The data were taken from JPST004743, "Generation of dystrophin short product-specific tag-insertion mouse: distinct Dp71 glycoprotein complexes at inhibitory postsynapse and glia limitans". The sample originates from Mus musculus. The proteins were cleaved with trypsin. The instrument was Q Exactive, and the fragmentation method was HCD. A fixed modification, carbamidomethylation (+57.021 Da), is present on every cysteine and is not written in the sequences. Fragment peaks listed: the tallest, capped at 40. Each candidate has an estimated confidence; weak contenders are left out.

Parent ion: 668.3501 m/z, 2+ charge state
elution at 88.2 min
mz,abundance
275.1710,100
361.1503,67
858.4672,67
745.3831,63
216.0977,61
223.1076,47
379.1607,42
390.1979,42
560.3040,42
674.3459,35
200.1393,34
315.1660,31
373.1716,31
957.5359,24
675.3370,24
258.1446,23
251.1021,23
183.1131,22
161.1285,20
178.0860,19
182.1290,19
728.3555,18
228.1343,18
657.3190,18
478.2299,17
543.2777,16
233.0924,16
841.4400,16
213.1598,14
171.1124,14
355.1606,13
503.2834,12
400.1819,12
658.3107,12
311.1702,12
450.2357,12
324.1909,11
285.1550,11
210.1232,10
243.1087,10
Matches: not identified
Measured neutral mass: 1334.686 Da